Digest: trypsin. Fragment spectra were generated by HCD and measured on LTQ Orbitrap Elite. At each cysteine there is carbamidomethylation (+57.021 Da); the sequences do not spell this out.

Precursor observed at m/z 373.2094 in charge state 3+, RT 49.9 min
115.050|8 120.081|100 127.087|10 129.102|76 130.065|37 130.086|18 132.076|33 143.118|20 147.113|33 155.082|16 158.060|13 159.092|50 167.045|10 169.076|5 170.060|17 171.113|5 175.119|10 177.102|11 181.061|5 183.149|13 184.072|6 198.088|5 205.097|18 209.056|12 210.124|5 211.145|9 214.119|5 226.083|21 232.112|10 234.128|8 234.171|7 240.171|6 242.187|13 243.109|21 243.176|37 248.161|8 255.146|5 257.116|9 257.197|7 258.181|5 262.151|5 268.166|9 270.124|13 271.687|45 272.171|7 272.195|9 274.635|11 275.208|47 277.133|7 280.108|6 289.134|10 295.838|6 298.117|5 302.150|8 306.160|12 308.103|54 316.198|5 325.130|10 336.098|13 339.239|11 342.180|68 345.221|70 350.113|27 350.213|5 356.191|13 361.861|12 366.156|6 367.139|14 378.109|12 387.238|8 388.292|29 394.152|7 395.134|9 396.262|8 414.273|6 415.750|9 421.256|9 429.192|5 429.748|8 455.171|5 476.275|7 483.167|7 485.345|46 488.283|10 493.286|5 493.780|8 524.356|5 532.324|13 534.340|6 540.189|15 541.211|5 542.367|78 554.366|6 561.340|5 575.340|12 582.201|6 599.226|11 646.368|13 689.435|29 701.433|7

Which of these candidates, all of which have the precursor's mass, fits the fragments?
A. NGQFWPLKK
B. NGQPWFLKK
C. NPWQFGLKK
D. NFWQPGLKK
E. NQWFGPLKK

E; NQWFGPLKK.

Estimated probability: 0.99
Ion assignments:
120.08 → imm(F)
127.09 → int(GP-CO)
129.10 → y1-H2O
130.09 → y1-NH3
147.11 → y1
155.08 → int(GP)
159.09 → imm(W)
177.10 → int(FG-CO)
183.15 → int(PL-CO)
205.10 → int(FG)
211.15 → int(PL)
226.08 → b2-NH3
242.19 → int(LK)
243.11 → b2
243.18 → y4++
257.20 → y2-H2O
258.18 → y2-NH3
268.17 → int(GPL)
271.69 → y5++
275.21 → y2
302.15 → int(FGP)
339.24 → int(PLK)
345.22 → y6++
388.29 → y3
396.26 → int(GPLK)
429.19 → b3
429.75 → y7-NH3++
485.35 → y4
493.78 → y8-NH3++
542.37 → y5
689.44 → y6